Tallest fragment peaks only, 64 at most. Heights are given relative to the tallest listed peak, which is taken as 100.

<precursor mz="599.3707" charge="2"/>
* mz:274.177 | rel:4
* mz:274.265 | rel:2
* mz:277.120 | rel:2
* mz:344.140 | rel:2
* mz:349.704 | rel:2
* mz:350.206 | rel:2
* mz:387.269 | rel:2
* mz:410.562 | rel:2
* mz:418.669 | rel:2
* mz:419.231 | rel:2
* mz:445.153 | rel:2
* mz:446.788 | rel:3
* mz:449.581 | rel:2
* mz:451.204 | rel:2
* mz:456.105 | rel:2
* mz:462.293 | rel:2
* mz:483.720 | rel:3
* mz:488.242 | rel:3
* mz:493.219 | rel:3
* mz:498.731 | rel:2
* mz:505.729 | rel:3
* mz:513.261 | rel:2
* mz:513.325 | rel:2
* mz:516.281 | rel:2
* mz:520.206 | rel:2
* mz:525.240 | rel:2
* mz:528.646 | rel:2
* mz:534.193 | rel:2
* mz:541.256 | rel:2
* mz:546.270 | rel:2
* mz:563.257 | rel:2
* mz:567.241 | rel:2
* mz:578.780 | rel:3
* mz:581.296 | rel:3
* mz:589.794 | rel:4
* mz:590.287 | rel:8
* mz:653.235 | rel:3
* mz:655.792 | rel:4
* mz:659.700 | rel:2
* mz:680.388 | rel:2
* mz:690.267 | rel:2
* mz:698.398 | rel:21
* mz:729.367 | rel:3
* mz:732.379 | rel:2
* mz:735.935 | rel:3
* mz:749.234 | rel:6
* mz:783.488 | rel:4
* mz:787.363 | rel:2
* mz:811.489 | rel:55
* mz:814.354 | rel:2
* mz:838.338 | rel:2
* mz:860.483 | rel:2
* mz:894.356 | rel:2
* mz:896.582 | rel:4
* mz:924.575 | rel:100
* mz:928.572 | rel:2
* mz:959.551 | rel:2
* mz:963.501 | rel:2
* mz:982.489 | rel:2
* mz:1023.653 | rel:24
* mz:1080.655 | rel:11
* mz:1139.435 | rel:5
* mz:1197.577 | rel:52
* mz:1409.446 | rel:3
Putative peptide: RLPMSIIIVGV
Posterior probability: 99%
Modified residues: none
Chemical formula: C55H100N14O13S
Theoretical neutral mass: 1196.7315 Da
Precursor error: -3.9 ppm
Explained intensity: 56%
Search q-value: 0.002
Fragment annotation:
y3 274.18
b6^2+ 349.70
b3-NH3 350.21
y4 387.27
b6-H2O 680.39
b6 698.40
a7 783.49
b7 811.49
a8 896.58
b8 924.58
y9 928.57
b9 1023.65
b10 1080.66

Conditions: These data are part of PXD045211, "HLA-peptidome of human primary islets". The sample is from Homo sapiens. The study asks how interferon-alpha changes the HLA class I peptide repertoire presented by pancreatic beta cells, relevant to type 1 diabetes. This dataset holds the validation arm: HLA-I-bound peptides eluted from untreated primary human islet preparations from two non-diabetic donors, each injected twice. Islets lysed by bead beating in IGEPAL buffer; HLA-I complexes immunoprecipitated with W6/32 beads, peptides acid-eluted, 5 kDa filtered, C18 cleaned; nanoElute Aurora C18 60 min gradient on timsTOF SCP, DDA-PASEF. Prep note: protease digestion skipped. The peptides were measured on timsTOF SCP.